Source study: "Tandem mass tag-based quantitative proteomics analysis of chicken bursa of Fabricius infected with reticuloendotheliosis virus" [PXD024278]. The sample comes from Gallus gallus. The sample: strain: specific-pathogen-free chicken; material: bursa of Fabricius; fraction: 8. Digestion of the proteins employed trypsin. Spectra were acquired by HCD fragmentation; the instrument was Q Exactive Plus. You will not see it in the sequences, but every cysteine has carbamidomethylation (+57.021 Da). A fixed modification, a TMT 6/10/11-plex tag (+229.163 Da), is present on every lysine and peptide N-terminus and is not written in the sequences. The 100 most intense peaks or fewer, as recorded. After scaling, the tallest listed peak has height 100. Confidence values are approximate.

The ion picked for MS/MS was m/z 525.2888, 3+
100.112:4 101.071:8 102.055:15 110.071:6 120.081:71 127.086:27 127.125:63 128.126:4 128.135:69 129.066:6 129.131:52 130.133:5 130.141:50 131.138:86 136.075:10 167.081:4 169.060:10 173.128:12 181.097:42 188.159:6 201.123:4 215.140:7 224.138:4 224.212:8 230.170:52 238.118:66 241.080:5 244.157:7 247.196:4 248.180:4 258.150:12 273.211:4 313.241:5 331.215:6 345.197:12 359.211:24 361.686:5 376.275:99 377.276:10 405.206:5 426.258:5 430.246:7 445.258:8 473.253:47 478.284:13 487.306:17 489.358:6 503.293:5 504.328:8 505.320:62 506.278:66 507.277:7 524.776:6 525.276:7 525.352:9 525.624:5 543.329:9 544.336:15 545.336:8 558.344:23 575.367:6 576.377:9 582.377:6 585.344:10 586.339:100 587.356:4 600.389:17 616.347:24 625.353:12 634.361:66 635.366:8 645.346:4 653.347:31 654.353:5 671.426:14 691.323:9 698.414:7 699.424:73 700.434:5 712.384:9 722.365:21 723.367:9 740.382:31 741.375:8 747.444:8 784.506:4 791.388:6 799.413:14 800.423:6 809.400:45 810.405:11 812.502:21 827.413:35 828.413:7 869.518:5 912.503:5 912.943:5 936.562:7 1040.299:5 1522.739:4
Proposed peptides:
1. EFFSSLEEK (confidence 99%)
PTMs: only the fixed ones
Calculated monoisotopic mass: 1572.8441 Da
Precursor mass error: +0.3 ppm
Explained intensity: 60%
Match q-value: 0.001
Species: Gallus gallus
Fragment ions: y1 = 376.275, y2 = 505.320, y3 = 634.361, y4 = 747.444, b1 = 359.211, b2 = 506.278, b3 = 653.347, b4 = 740.382, b5 = 827.413, y2-H2O = 487.306, y2-H2O(2+) = 244.157, y3-H2O = 616.347, b4-H2O = 722.365, b5-H2O = 809.400, a1 = 331.215, a2 = 478.284, a3 = 625.353, a4 = 712.384, a5 = 799.413, internal SL-CO = 173.128, internal SL = 201.123, E immonium = 102.055, F immonium = 120.081, cleaved tag = 230.170, reporter = 127.125, reporter = 128.126, reporter = 128.135, reporter = 129.131, reporter = 130.133, reporter = 130.141, reporter = 131.138, y1+i = 377.276, b2+i = 507.277, y3+i = 635.366, b3+i = 654.353, b4-H2O+i = 723.367, a5+i = 800.423, b5-H2O+i = 810.405, b5+i = 828.413